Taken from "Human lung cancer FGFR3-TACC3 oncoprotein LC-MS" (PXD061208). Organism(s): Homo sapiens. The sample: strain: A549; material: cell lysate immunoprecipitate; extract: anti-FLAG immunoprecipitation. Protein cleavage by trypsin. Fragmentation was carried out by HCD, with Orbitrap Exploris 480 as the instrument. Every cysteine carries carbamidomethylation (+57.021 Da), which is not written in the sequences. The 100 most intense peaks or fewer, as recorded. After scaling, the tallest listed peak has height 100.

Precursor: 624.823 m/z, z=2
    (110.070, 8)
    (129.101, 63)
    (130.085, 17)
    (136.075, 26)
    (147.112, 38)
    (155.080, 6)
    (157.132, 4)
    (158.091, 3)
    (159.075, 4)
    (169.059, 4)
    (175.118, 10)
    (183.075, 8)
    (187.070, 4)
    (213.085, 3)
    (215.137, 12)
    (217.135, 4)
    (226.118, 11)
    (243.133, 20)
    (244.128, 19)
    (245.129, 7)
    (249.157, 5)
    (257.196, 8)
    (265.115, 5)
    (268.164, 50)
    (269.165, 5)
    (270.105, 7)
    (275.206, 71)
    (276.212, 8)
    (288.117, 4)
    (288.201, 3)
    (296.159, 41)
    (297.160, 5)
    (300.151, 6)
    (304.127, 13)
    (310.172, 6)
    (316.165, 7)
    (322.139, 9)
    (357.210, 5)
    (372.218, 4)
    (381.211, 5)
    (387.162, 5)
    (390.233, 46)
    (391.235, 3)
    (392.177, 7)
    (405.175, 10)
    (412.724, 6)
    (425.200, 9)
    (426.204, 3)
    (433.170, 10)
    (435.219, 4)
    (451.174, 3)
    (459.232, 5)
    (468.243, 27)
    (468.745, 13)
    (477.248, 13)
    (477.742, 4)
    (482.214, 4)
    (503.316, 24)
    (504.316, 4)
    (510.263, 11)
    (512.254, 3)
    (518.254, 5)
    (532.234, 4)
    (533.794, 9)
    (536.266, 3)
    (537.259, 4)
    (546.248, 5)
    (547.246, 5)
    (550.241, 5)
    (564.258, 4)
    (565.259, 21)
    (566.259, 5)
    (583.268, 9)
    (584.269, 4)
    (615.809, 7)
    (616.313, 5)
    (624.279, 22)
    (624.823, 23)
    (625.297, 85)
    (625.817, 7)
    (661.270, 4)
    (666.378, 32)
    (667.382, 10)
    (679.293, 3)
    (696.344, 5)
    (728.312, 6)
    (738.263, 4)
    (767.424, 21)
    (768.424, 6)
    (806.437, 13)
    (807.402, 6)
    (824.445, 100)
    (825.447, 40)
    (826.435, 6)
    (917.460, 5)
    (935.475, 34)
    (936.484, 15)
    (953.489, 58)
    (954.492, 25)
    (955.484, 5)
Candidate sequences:
1. (-18.01)-EAIEGTYIDKK (prob. 0.75)
2. anything else (prob. 0.25)
Observed mass: 1247.631 Da
Identified fragments: y7 at 824.445 | y2 at 275.206 | y1-18 at 129.101 | y8 at 953.489 | a3 at 268.164 | y3 at 390.233 | b3 at 296.159 | y7+i at 825.447 | y1 at 147.112 | y8-18 at 935.475 | y5 at 666.378 | y8-18^2 at 468.243 | imm Y at 136.075 | y8+i at 954.492 | y4 at 503.316 | parent^2 at 624.823 | b6-18 at 565.259 | y6 at 767.424 | internal-IE at 243.133 | internal-DK at 244.128 | y1-17 at 130.085 | y8-18+i at 936.484 | y7-18 at 806.437 | y8-18^2+i at 468.745 | y8^2 at 477.248 | internal-GTY-18 at 304.127 | internal-IE-28 at 215.137 | y5+i at 667.382 | b6 at 583.268 | internal-GTY at 322.139 | y9^2 at 533.794 | b4 at 425.200 | y2-18 at 257.196 | b2 at 183.075 | y2+i at 276.212 | internal-EGT-18 at 270.105 | internal-DK+i at 245.129 | internal-YID at 392.177 | y6+i at 768.424 | y7^2 at 412.724 | internal-IEG at 300.151 | a2 at 155.080 | b3+i at 297.160 | a3+i at 269.165 | internal-TY at 265.115 | b6-18+i at 566.259 | internal-IDK at 357.210 | y3-18 at 372.218 | internal-GTYI at 435.219 | internal-EG at 187.070 | y4+i at 504.316 | internal-GT at 159.075 | internal-EG-18 at 169.059 | b6+i at 584.269 | internal-EGT at 288.117 | y3+i at 391.235 | b4+i at 426.204